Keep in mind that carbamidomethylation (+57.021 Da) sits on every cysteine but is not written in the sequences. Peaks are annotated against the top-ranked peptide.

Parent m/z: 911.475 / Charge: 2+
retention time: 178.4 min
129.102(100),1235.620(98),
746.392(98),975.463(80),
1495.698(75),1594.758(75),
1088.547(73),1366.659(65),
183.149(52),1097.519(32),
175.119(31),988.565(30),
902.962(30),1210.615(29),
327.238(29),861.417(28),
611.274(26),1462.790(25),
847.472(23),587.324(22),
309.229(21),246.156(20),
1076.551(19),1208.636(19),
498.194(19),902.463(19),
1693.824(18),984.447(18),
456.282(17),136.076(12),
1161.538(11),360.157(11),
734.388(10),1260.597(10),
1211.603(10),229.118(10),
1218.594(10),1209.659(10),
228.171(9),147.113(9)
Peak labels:
y1 +R: 175.119
y2 +A: 246.156
y6: 746.392
y7 +D: 861.417
y8 +N: 975.463
y9 +L: 1088.547
y10 +F: 1235.620
y11 +M: 1366.659
y12 +E: 1495.698
y13 +V: 1594.758
y14 +V: 1693.824
b2 +KV: 228.171
b3 +V: 327.238
b4 +E: 456.282
b5 +M: 587.324
b6 +F: 734.388
b7 +L: 847.472
b9 +ND: 1076.551
y10-NH3: 1218.594
b3-H2O: 309.229
prec-H2O²⁺: 902.463
prec-NH3²⁺: 902.962
internal-VE: 229.118
internal-VEM: 360.157
Peptide: KVVEMFLNDWNSIAR, very strong, 99%
Chemical formula: C82H128N22O23S
Monoisotopic mass: 1820.9243 Da
Intensity explained: 68%
Bond coverage: 11 of 14
From protein: Mediator of RNA polymerase II transcription subunit 14 (MED14, O60244)
Organism: Homo sapiens
Observed mass: 1820.935 Da
Stretches of unproven order: W10-I13

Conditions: The sample material stems from Homo sapiens. Protease for the digest: trypsin. Fragmentation by HCD.